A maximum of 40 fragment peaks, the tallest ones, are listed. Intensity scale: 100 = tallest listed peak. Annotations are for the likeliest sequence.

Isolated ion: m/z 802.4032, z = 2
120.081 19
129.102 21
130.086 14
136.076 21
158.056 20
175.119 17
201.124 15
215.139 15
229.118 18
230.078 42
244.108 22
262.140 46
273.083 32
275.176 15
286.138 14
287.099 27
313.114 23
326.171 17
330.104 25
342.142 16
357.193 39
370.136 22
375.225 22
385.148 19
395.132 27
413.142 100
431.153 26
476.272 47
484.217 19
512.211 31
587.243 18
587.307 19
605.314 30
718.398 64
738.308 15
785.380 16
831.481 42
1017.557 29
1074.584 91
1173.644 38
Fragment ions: y1-H2O 129.102, y1-NH3 130.086, b2 158.056, internal-TV 201.124, internal-TI 215.139, internal-ID 229.118, internal-GDG 230.078, internal-GW 244.108, y2 262.140, b3 273.083, b4 330.104, internal-GWI 357.193, y3 375.225, b5-H2O 413.142, b5 431.153, y4 476.272, b6-H2O 512.211, b7 587.243, y5-H2O 587.307, y5 605.314, y6 718.398, y7 831.481, y8 1017.557, y9 1074.584, y10 1173.644
Matches:
1) [Carbamyl]-GGDGTVGWILETIDK [very high]
Mods: carbamylation on the N-terminus
Formula: C70H110N18O25
Calculated monoisotopic mass: 1602.7890 Da
Error: +1.8 ppm
Share of listed intensity explained: 75%
Protein: Diacylglycerol kinase alpha (DGKA, P23743)
Measured neutral mass: 1602.792 Da
Residues the ladder does not order: G1-G2, D14-K15

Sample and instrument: The biological source of the sample is Homo sapiens. Sample details: clinical group: histologically normal; time: adult; material: monocytes; extract: basic reversed-phase peptide fractionation; method: basic reversed-phase fractionation, LTQ Orbitrap Elite; fraction: 13. The data were collected using HCD fragmentation.